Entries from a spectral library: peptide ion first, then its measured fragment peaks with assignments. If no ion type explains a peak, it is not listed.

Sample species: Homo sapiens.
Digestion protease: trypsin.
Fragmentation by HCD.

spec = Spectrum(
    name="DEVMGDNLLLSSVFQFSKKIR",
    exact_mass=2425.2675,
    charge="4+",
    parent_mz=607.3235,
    MZ=[120.0809, 175.1188, 199.1803, 201.1236, 217.0816, 227.1754, 245.0764, 276.1336, 287.0980, 288.2026, 341.2179, 344.1446, 400.1804, 416.2975, 418.1388, 444.7739, 445.2687, 514.1982, 527.3129, 576.8469, 620.3632, 631.4237, 663.8788, 711.4162, 720.4210, 761.2777, 768.4538, 776.9622, 777.4642, 778.4907, 833.5071, 834.0051, 857.3381, 874.3577, 889.5280, 890.5271, 906.5516, 976.5509, 1036.5942, 1053.6191, 1152.6814, 1239.7241, 1326.7524],
    ab=[11, 15, 8, 4, 68, 6, 100, 10, 7, 8, 8, 25, 7, 11, 8, 4, 6, 5, 29, 11, 22, 21, 60, 7, 62, 8, 5, 33, 36, 38, 4, 5, 4, 11, 4, 6, 24, 14, 4, 33, 5, 4, 8],
    annotation=["imm F", "y1", "int. LL-CO", "int. LS", "a2", "int. LL", "b2", "int. FQ", "int. GDN", "y2", "int. NLL", "b3", "int. GDNL", "y3", "int. MGDN", "y7-H2O^2+", "y7-NH3^2+", "b5-H2O", "y8^2+", "y9^2+", "y10^2+", "y5", "y11^2+", "y12-H2O^2+", "y12^2+", "b7", "y13-NH3^2+", "y13^2+", "y13^2+ 13C", "y6", "y14^2+", "y14^2+ 13C", "b8-NH3", "b8", "y7-NH3", "y15^2+", "y7", "y17^2+", "y8-NH3", "y8", "y9", "y10", "y11"]
)
Assignment confidence: near certain

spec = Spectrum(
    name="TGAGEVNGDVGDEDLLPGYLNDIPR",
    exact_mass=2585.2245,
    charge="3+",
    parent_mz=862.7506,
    MZ=[102.0552, 136.0755, 155.0811, 159.0763, 175.1187, 201.1231, 227.1748, 229.1181, 245.0765, 272.1711, 318.1441, 385.2548, 416.1762, 417.1241, 497.2352, 500.2808, 515.2443, 522.7763, 579.3182, 614.3257, 629.2866, 660.2968, 727.4085, 801.3286, 882.3950, 890.4713, 900.4042, 947.4933, 1027.5219, 1044.5452, 1072.4535, 1157.6357, 1316.5209, 1412.5874, 1429.6067],
    ab=[5, 9, 9, 3, 6, 5, 3, 3, 6, 17, 9, 13, 5, 9, 3, 4, 4, 56, 4, 9, 3, 7, 10, 6, 3, 5, 8, 10, 4, 100, 4, 4, 25, 3, 5],
    annotation=["imm E", "imm Y", "int. PG", "b2", "y1", "int. EV-CO", "int. LL", "int. EV", "int. DE", "y2", "int. PGY", "y3", "b5", "int. GDED", "b6-H2O", "y4", "b6", "y9^2+", "y10^2+", "y5", "b7", "int. PGYLND", "y6", "b9", "b10-H2O", "y7", "b10", "y8", "y9-NH3", "y9", "b12", "y10", "b14", "b15-NH3", "b15"]
)
Assignment confidence: near certain

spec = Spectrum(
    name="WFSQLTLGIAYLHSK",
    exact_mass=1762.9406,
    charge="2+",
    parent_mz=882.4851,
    MZ=[110.0721, 159.0928, 216.0999, 306.1627, 334.1567, 353.1953, 371.2072, 421.1914, 484.2921, 531.2439, 647.3561, 718.3945, 888.4984, 1102.6351, 1215.7120, 1216.7155, 1430.8163],
    ab=[11, 13, 37, 82, 45, 10, 48, 9, 15, 10, 22, 48, 86, 100, 35, 39, 45],
    annotation=["imm H", "imm W", "int. SQ", "a2", "b2", "y3-H2O", "y3", "b3", "y4", "b4-H2O", "y5", "y6", "y8", "y10", "y11", "y11 13C", "y13"]
)
Assignment confidence: near certain

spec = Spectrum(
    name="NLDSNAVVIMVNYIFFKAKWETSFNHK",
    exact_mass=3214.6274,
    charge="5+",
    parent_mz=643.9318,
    MZ=[129.1026, 185.1653, 200.1396, 203.1215, 213.1604, 214.1192, 217.1372, 228.1349, 231.1167, 245.1325, 250.1186, 266.1616, 278.1137, 284.1720, 344.2021, 345.1604, 377.1816, 388.1465, 391.1982, 544.2367, 598.2457, 615.2748, 687.3511, 687.6862, 697.3154, 714.3442, 720.3742, 733.3583, 764.0536, 764.3864, 801.7533, 802.0855, 813.4105, 835.4269, 835.9278, 862.4078, 883.4556, 891.9665, 892.4703, 973.5037, 973.9988, 1022.0082, 1030.5284, 1031.0233, 1048.4834, 1071.5502, 1080.0626, 1080.5619, 1145.5769, 1247.6234],
    ab=[22, 53, 49, 39, 41, 20, 43, 24, 17, 32, 17, 10, 10, 27, 18, 17, 17, 20, 14, 14, 41, 100, 11, 19, 25, 29, 24, 15, 16, 38, 13, 22, 23, 38, 49, 11, 10, 21, 41, 20, 38, 23, 49, 76, 20, 13, 23, 59, 29, 11],
    annotation=["y1-H2O", "int. VI-CO", "a2", "int. MV-CO", "int. VI", "int. VN", "int. IM-CO", "b2", "int. MV", "int. IM", "int. NY-CO", "y2-H2O", "int. NY", "y2", "int. VIM", "int. MVN", "int. VNY", "int. DSNA", "int. NYI", "b5", "b6-NH3", "b6", "y16^3+", "y16^3+ 13C", "b7-NH3", "b7", "y17^3+", "y6", "y18^3+", "y18^3+ 13C", "y19^3+", "y19^3+ 13C", "b8", "y13^2+", "y13^2+ 13C", "y7", "y14-NH3^2+", "y14^2+", "y14^2+ 13C", "y15^2+", "y15^2+ 13C", "y16-NH3^2+", "y16^2+", "y16^2+ 13C", "y8", "y17-NH3^2+", "y17^2+", "y17^2+ 13C", "y18^2+", "y10"]
)
Assignment confidence: near certain

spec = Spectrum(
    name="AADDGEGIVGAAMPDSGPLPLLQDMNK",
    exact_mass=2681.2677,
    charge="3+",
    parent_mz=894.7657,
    MZ=[101.0710, 102.0551, 104.0530, 115.0867, 129.1021, 147.1125, 155.0811, 183.1489, 185.0918, 200.1028, 211.1435, 213.0866, 228.1338, 242.1129, 258.1083, 261.1555, 300.1185, 357.1406, 392.1964, 454.1930, 479.7539, 507.2220, 567.2751, 567.3135, 635.2777, 701.3076, 711.2935, 729.3029, 748.3633, 753.8855, 762.8885, 828.3734, 885.3904, 886.3923, 956.4286, 958.5001, 999.4789, 1009.4553, 1027.4677, 1158.5085, 1168.6376, 1225.6597, 1312.6931, 1524.7681],
    ab=[9, 9, 26, 8, 25, 18, 11, 28, 8, 11, 22, 21, 7, 6, 8, 13, 15, 11, 6, 6, 26, 18, 16, 8, 15, 8, 8, 15, 21, 8, 46, 8, 8, 8, 13, 100, 11, 7, 16, 13, 23, 11, 9, 24],
    annotation=["imm Q", "imm E", "imm M", "a2", "y1-H2O", "y1", "int. GP", "int. PL-CO", "int. PD-CO", "int. GAA", "int. PL", "int. PD", "int. VGA", "int. SGP", "b3", "y2", "int. PDS", "int. PDSG", "y3", "int. PDSGP", "y8^2+", "y4", "int. PDSGPL", "int. PLLQD", "y5", "a8", "b8-H2O", "b8", "y6", "y14-H2O^2+", "y14^2+", "b9", "b10", "b10 13C", "b11", "y8", "a12", "b12-H2O", "b12", "b13", "y10", "y11", "y12", "y14"]
)
Assignment confidence: near certain